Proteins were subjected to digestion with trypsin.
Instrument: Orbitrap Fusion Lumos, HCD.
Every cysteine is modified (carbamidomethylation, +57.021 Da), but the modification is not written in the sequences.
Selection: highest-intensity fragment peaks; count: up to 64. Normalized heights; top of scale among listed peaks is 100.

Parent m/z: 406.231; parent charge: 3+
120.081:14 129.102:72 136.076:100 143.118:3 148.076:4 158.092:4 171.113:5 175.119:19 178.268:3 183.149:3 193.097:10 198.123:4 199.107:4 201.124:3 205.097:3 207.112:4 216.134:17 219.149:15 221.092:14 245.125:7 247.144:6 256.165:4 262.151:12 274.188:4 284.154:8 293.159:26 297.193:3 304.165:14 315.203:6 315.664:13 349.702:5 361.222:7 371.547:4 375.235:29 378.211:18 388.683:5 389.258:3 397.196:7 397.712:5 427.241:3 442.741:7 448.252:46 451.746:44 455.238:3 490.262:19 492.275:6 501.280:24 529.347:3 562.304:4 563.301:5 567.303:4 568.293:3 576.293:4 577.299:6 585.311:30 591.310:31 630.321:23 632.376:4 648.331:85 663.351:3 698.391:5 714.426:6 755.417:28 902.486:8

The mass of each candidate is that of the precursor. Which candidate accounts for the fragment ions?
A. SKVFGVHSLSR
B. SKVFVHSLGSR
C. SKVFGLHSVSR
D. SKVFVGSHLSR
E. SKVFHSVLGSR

Choice C (SKVFGLHSVSR). Per candidate, the matched b and y ions number 12 for A, 11 for B, 16 for C, 10 for D and 9 for E.

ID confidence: very high, 99%
Matched peaks: 175.119 is y1+, 262.151 is y2+, 361.222 is y3+, 448.252 is y4+, 585.311 is y5+, 293.159 is y5++, 698.391 is y6+, 349.702 is y6++, 755.417 is y7+, 378.211 is y7++, 902.486 is y8+, 451.746 is y8++, 501.280 is y9++, 216.134 is b2+, 315.203 is b3+, 632.376 is b6+, 158.092 is y1-NH3+, 245.125 is y2-NH3+, 567.303 is y5-H2O+, 284.154 is y5-H2O++, 442.741 is y8-H2O++, 492.275 is y9-H2O++, 198.123 is b2-H2O+, 199.107 is b2-NH3+, 297.193 is b3-H2O+, 143.118 is GL-CO internal, 171.113 is GL internal, 205.097 is FG internal, 219.149 is VF-CO internal, 247.144 is VF internal, 304.165 is VFG internal, 455.238 is FGLH internal, 120.081 is imm. F